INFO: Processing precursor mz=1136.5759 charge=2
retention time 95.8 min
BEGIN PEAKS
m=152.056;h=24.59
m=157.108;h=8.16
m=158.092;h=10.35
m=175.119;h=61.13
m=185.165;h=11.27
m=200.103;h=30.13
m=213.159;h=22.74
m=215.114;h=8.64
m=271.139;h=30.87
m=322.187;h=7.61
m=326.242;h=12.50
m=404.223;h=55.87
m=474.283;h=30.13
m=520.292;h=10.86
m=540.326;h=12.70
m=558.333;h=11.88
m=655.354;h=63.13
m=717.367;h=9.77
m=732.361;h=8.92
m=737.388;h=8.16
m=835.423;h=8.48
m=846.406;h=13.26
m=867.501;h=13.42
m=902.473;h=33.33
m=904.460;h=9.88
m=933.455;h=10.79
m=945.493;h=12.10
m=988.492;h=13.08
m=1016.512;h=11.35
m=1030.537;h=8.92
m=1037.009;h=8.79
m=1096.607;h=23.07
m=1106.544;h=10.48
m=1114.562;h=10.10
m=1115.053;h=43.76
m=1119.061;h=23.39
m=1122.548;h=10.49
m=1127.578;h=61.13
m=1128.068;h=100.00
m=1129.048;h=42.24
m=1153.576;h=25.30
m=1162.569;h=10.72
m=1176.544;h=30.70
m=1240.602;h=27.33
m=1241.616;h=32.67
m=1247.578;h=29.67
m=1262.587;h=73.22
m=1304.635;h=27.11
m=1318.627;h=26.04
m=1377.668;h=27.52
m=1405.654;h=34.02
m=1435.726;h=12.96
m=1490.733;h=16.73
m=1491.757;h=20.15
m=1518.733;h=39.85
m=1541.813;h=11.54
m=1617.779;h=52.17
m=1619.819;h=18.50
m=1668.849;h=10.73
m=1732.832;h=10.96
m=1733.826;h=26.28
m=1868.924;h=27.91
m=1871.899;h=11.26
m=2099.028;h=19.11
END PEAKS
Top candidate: AQALRDVLSAAGMGAQQAETAGR (99%)
Molecular formula: C92H158N32O33S
Calculated monoisotopic mass: 2271.1390 Da
Error: -0.8 ppm
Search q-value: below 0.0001
Protein match: Peptidoglycan binding domain protein (SPO1354, Q5LTQ9)
Residues: 596-618
Organism: Ruegeria pomeroyi
Precursor neutral mass: 2271.137 Da
Stretches of unproven order: A1-Q2, L4-R5, G12-M13, G14-Q16, A18-E19, T20-G22
Fragment annotation: y1 = 175.119, y4 = 404.223, y7 = 732.361, y10 = 988.492, y12 = 1176.544, y13 = 1247.578, y14 = 1318.627, y15 = 1405.654, y16 = 1518.733, y17 = 1617.779, y18 = 1732.832, b2 = 200.103, b3 = 271.139, b5 = 540.326, b6 = 655.354, b8 = 867.501, b11 = 1096.607, b17 = 1668.849, b19 = 1868.924, y1-H2O = 157.108, y1-NH3 = 158.092, y2-NH3 = 215.114, y19-NH3 = 1871.899, b7-NH3 = 737.388, precursor-H2O^2 = 1127.578, precursor-NH3^2 = 1128.068, internal VL-CO = 185.165, internal VL = 213.159

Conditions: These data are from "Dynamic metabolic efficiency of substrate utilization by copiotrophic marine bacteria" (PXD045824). The study covers Alteromonas macleodii and Ruegeria pomeroyi DSS-3. Experimental condition: strain: DSS-3; material: cells; medium: glucose + acetate. The digesting enzyme was trypsin. The mass spectrometer was Orbitrap Fusion.